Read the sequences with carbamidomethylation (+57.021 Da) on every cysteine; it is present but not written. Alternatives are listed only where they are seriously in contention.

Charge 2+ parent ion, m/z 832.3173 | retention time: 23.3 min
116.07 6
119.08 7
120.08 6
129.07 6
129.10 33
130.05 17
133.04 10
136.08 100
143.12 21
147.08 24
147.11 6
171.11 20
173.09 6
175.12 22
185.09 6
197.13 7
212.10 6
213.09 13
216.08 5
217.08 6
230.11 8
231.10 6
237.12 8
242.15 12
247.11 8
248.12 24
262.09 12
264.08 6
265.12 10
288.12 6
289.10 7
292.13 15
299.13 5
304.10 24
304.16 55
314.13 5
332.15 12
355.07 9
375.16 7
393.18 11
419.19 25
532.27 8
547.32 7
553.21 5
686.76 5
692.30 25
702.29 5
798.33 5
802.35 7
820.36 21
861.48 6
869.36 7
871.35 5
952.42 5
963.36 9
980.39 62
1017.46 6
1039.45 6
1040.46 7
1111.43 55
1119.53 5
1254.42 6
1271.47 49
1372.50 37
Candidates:
- GAYTCMCQCIDER [very high, 99%]
Mods: only the fixed ones; Calculated mass: 1662.6259 Da; Precursor error: -3.5 ppm; Bond coverage: 11 of 12; Residues the ladder does not order: G1-A2
Annotated peaks: 136.08 [Y immonium], 980.39 [y(7)], 1111.43 [y(8)], 304.16 [y(2)], 1271.47 [y(9)], 1372.50 [y(10)], 692.30 [y(5)], 419.19 [y(3)], 175.12 [y(1)], 820.36 [y(6)], 292.13 [b(3)], 262.09 [internal-TC], 393.18 [b(4)], 133.04 [C(cam) immonium], 265.12 [internal-YT], 963.36 [y(7)-NH3], 247.11 [internal-YT-H2O], 532.27 [y(4)], 237.12 [internal-YT-CO], 375.16 [b(4)-H2O], 289.10 [internal-CQ], 802.35 [y(6)-H2O], 129.07 [b(2)], 686.76 [y(10)++], 553.21 [b(5)]

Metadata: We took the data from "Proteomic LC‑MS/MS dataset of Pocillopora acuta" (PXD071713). Origin (species): Pocillopora acuta. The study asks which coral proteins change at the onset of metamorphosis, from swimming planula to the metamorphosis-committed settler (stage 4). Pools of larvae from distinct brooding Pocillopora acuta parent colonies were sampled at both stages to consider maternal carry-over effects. Sample conditions: material: whole larvae (pool of 10); time: stage 4 settler. Digestion enzyme: trypsin. Instrument used: Q Exactive HF. Fragmentation used: HCD.